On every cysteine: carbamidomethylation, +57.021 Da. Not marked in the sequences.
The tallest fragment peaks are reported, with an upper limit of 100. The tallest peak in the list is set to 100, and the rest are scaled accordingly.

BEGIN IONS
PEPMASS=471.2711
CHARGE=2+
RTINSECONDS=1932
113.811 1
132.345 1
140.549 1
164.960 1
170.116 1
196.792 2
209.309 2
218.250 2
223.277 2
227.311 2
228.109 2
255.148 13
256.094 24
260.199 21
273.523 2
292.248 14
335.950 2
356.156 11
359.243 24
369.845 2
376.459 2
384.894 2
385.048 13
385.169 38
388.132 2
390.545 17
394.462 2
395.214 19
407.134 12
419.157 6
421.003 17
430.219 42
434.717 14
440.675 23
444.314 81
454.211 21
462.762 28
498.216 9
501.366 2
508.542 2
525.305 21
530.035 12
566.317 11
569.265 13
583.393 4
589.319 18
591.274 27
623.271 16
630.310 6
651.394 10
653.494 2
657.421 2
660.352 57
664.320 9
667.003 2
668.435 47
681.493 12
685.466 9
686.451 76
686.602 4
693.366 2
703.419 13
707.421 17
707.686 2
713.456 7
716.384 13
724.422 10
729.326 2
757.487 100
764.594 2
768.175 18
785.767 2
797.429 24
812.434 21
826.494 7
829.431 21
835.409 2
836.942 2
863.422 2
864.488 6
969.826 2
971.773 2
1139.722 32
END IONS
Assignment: unassigned

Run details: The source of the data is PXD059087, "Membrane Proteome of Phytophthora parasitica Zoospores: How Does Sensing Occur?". The sample originates from Phytophthora nicotianae. Sample details: material: zoospore flagella membrane fraction; time: zoospore stage; medium: V8 liquid medium, then 2% water agar for 7 days, zoospores released in water; extract: membrane-enriched (Mem-PER), SDS-PAGE gel band in-gel tryptic digest. Proteins were subjected to digestion with trypsin. Spectra were acquired on timsTOF Pro.